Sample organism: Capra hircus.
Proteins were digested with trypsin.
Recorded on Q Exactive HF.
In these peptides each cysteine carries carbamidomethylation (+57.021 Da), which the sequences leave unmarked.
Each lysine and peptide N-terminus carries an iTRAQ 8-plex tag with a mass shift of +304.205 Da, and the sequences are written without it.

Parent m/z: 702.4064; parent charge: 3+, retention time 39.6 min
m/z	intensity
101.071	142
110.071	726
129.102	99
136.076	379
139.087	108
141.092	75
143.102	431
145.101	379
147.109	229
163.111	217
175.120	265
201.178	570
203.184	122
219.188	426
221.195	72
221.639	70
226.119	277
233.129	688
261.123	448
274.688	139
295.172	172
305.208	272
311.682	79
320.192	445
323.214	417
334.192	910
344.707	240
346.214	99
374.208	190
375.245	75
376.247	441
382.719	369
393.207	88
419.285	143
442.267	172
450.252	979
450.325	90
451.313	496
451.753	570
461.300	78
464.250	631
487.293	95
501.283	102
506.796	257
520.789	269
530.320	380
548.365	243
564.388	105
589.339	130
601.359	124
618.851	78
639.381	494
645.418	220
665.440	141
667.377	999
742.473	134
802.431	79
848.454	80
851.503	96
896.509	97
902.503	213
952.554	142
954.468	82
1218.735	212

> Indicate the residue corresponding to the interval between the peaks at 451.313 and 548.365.
Difference 97.052, in line with proline (P) (residue mass 97.053).

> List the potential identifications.
HFVVDVQAYPPPK
Estimated probability: 99%

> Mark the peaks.
110.071 is immonium H; 451.753 is b5^2+; 451.313 is y1; 323.214 is y3^2+; 136.076 is immonium Y; 305.208 is tag ion; 548.365 is y2; 344.707 is b3^2+; 645.418 is y3; 902.503 is b5; 442.267 is b1; 295.172 is b2^2+; 101.071 is immonium Q; 274.688 is y2^2+; 742.473 is y4; 589.339 is b2; 501.283 is b6^2+; 221.639 is b1^2+

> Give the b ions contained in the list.
b1, b2, b3, b5 and b6.

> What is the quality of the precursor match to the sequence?
Referenced to the computed m/z of 702.4050, the error is +2.0 ppm.

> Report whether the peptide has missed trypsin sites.
No missed sites.